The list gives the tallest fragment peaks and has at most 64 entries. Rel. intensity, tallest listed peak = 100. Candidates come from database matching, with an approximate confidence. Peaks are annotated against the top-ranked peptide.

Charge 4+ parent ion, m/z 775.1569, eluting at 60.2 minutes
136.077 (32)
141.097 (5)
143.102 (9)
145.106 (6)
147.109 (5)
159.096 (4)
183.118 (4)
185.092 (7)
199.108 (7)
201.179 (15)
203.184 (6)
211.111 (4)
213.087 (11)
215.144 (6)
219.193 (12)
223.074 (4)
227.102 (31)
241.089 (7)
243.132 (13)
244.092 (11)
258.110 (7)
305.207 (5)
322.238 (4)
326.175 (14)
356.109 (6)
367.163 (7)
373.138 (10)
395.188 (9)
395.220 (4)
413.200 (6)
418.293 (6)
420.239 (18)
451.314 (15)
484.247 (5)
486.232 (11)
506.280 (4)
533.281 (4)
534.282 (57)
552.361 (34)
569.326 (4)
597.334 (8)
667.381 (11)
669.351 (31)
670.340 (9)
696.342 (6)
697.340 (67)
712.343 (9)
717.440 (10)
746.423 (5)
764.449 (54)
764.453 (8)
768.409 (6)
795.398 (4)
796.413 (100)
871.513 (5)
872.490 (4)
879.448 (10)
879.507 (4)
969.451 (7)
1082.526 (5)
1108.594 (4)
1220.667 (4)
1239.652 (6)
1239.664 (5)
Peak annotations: 136.08 [immonium Y] | 185.09 [int. DP-CO] | 199.11 [int. PE-CO] | 213.09 [int. DP] | 227.10 [int. PE] | 243.13 [int. EI] | 244.09 [int. DQ] | 258.11 [int. QE] | 413.20 [int. PEVS] | 420.24 [b1] | 451.31 [y1] | 506.28 [a2] | 534.28 [b2] | 552.36 [y2] | 667.38 [y3] | 669.35 [a3] | 697.34 [b3] | 746.42 [y4-H2O] | 764.45 [y4] | 796.41 [b4] | 1220.67 [y8]
Sequence: (+304.21)-DNYVPEVSALDQEIIEVDPDTK(+304.21)
Reliability: 90%
Molecular formula: C122[13C]14H217N31[15N]2O48
Monoisotopic mass: 3096.5964 Da
Precursor error: +0.7 ppm
Bonds covered: 9 of 21
From protein: Small ribosomal subunit protein eS17 (RPS17, P08708)
Taxon: Homo sapiens
Precursor neutral mass: 3096.598 Da

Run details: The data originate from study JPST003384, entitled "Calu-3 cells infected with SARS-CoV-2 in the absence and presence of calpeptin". organism=Homo sapiens. Sample details: strain: Calu-3; material: cells. Enzymatic digestion was performed using trypsin. The instrument was TripleTOF 5600.